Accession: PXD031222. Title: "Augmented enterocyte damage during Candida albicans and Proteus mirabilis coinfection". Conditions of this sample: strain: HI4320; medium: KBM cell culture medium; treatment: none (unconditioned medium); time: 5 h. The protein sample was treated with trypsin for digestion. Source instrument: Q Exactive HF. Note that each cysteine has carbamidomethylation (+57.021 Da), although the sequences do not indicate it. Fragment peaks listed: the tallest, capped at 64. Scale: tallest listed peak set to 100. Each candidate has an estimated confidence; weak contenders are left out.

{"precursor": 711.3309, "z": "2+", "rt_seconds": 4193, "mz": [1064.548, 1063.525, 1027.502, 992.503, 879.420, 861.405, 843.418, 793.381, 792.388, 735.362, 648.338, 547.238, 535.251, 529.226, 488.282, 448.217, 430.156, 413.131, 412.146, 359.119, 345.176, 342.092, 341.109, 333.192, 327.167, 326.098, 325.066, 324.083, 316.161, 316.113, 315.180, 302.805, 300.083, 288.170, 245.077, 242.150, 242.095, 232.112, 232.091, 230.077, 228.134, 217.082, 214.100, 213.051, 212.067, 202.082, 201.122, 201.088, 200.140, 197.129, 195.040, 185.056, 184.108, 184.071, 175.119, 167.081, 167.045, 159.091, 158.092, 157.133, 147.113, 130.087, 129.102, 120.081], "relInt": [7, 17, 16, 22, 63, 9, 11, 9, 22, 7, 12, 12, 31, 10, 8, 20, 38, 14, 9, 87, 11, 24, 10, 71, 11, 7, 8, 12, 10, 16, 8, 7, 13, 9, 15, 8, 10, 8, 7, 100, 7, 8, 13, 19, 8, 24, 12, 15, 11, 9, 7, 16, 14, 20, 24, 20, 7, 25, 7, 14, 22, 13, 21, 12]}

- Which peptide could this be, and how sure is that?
  NDEAISGSLSDWK, 99%

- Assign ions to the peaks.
  129.10 y1-H2O; 130.09 y1-NH3; 147.11 y1; 159.09 imm W; 201.09 internal-EA; 201.12 internal-IS; 202.08 a2; 212.07 b2-H2O; 213.05 b2-NH3; 217.08 internal-DE-CO; 230.08 b2; 232.09 internal-SGS; 245.08 internal-DE; 315.18 y2-H2O; 316.11 internal-DEA; 333.19 y2; 341.11 b3-H2O; 342.09 b3-NH3; 345.18 internal-ISGS; 359.12 b3; 412.15 b4-H2O; 413.13 b4-NH3; 430.16 b4; 448.22 y3; 535.25 y4; 648.34 y5; 735.36 y6; 792.39 y7; 861.41 y8-H2O; 879.42 y8; 992.50 y9